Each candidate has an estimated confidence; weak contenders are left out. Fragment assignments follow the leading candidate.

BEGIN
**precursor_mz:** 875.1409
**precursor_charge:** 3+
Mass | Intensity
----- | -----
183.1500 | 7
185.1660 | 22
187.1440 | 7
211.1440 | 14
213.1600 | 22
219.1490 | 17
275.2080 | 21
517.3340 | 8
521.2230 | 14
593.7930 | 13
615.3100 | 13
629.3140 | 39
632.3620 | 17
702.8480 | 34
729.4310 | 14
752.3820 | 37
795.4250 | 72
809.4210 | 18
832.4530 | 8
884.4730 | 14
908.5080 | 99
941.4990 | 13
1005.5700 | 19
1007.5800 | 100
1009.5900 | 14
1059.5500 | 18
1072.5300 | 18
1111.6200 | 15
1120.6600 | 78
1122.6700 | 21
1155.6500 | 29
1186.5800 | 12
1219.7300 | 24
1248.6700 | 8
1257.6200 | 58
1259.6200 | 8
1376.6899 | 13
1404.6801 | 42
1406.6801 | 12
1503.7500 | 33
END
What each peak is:
185.1660 int VL-CO
213.1600 int VL
275.2080 y2
517.3340 y4
521.2230 int LYDE
593.7930 b12 2+
629.3140 b13 2+
632.3620 y5
702.8480 b14 2+
752.3820 b15 2+
795.4250 y6
832.4530 y22 3+
884.4730 b8
908.5080 y7
941.4990 b9
1007.5800 y8
1072.5300 b10
1111.6200 y20 2+
1120.6600 y9
1186.5800 b12
1219.7300 y10
1257.6200 b13
1376.6899 a14
1404.6801 b14
1503.7500 b15
Putative peptide: GAWSNVLRGMGGAFVLVLYDEIKK
Certainty: 99%
Calculated monoisotopic mass: 2622.3992 Da | Bond coverage: 15 of 23 | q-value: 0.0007 | Precursor neutral mass: 2622.401 Da

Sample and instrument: Sample: Mus musculus. The sample was digested using trypsin. The instrument in this experiment was Q Exactive.